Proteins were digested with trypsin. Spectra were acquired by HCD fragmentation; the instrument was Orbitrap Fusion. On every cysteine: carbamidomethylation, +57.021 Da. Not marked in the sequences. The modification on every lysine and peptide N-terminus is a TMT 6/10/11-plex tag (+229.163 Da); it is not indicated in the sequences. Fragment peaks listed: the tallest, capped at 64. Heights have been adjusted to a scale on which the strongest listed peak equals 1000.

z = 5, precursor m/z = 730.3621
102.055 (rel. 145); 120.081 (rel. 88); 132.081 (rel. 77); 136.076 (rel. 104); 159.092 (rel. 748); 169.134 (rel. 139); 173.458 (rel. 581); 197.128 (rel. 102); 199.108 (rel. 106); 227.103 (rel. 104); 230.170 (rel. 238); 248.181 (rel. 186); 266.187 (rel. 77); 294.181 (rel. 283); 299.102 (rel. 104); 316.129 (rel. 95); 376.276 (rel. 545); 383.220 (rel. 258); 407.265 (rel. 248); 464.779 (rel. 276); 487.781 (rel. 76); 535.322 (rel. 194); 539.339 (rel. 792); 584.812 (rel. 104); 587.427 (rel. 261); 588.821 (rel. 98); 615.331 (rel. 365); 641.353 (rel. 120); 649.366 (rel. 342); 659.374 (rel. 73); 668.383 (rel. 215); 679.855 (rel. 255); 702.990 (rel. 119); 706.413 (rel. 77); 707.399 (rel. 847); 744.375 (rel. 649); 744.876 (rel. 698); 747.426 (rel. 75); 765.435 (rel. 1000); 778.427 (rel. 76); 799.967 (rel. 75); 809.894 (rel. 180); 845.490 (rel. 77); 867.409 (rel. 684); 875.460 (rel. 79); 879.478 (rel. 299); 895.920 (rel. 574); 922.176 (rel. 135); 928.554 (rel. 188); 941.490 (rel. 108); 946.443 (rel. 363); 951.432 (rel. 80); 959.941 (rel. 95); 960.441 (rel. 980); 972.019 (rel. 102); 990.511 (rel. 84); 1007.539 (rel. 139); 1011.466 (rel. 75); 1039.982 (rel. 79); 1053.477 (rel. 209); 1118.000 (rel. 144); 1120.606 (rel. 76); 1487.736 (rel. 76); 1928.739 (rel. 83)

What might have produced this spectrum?
KPEDWDEEMDGEWEPPVIQNPEYK [0.99]

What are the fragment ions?
Imm-E 102.055, Imm-Y 136.076, Imm-W 159.092, int. PV-CO 169.134, int. PV 197.128, int. PE-CO 199.108, int. PE 227.103, intact tag 230.170, int. PPV 294.181, int. EW 316.129, y1 376.276, y4++ 383.220, b3++ 407.265, b4++ 464.779, int. PPVIQ 535.322, y2 539.339, b1 587.427, b6++ 615.331, int. PPVIQN 649.366, y3 668.383, b7++ 679.855, y10++ 707.399, b8++ 744.375, b8++ isotope 744.876, y4-H2O 747.426, y4 765.435, b9++ 809.894, b10++ 867.409, y5 879.478, b11++ 895.920, b4 928.554, b12-H2O++ 951.432, b12++ 960.441, y6-NH3 990.511, y6 1007.539, b13++ 1053.477, b14++ 1118.000, b8 1487.736